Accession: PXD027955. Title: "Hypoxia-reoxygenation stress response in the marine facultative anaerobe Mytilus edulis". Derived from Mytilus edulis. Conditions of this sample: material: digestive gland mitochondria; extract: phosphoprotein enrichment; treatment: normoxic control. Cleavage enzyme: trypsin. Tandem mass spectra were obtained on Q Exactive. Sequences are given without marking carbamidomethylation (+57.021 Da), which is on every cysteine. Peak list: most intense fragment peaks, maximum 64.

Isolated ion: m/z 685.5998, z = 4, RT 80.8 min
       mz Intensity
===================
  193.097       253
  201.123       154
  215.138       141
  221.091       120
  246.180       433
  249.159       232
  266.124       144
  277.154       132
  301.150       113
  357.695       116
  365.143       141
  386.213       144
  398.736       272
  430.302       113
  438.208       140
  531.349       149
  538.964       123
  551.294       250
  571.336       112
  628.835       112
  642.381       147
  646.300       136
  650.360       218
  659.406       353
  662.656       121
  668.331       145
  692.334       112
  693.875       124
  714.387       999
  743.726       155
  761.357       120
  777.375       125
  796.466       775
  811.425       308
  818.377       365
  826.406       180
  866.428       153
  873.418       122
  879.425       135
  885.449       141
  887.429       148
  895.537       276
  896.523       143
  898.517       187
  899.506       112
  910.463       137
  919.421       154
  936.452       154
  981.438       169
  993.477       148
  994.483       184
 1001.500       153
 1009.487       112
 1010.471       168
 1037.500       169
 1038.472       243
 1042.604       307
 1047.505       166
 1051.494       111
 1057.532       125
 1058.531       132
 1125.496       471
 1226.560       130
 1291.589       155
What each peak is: 246.180: y2, 430.302: y4, 531.349: y5, 659.406: y6, 796.466: y7, 398.736: y7 2+, 895.537: y8, 1042.604: y9, 571.336: y10 2+, 538.964: y14 3+, 811.425: y21 3+, 365.143: b4, 1010.471: b9, 1125.496: b10, 1226.560: b11, 642.381: y6-NH3, 301.150: int. QTA, 438.208: int. HQTA
Ranking:
1. SGYGFINRDDTKEDVFVHQTAIVK - almost certain
Modified residues: none
Theoretical neutral mass: 2738.3664 Da
Measured neutral mass: 2738.370 Da
Order not fixed by the main ion series: S1-Y3, F5-D9, K12-D14, A21-I22, V23-K24